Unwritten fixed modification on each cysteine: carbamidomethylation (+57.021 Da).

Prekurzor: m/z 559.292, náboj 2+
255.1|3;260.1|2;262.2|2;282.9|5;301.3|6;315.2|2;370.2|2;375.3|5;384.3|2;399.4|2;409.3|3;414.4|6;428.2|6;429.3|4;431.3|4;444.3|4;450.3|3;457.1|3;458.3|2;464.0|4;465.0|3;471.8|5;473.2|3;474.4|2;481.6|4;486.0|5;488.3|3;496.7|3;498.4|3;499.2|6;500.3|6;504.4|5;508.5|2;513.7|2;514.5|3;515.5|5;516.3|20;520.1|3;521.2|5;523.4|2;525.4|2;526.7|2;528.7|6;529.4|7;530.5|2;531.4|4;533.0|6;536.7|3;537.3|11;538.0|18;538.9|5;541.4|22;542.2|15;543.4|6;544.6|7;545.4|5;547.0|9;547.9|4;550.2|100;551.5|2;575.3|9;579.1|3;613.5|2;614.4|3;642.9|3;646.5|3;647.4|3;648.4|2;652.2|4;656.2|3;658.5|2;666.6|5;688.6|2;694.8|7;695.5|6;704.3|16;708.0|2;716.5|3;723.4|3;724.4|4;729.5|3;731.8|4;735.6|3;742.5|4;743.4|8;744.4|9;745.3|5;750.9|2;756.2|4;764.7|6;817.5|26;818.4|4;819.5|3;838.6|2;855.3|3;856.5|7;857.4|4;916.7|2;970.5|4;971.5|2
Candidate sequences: {"[+43.0058]-GTVIEAELDK": "85%", "other": "15%"}
Modified residues: carbamylation on the N-terminus | Chemical formula: C47H80N12O19 | Matched intensity: 35% | Bond coverage: 6 of 9 | Protein: Translation initiation factor IF-2 (infB, P17889) | Measured neutral mass: 1116.569 Da | Residues the ladder does not order: G1-V3, D9-K10
Peak assignments: [(262.2, "y2"), (375.3, "y3"), (504.4, "y4"), (575.3, "y5"), (704.3, "y6"), (817.5, "y7"), (301.3, "b3"), (414.4, "b4"), (614.4, "b6"), (743.4, "b7"), (856.5, "b8"), (525.4, "b5-H2O"), (550.2, "precursor-H2O++"), (818.4, "y7 isotope"), (857.4, "b8 isotope")]

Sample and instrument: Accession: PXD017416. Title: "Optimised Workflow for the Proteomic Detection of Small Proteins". Taxon: Bacillus subtilis subsp. subtilis str. 168. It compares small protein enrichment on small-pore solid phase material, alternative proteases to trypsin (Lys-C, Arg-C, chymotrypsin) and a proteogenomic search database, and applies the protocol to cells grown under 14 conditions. Recorded for this sample: strain: 168 trp+; material: cells; extract: Lys-C digest; method: LTQ Orbitrap Elite, CID. Cleaved with trypsin. Precursors were fragmented using CID. Fragment m/z values are accurate only to about 0.5.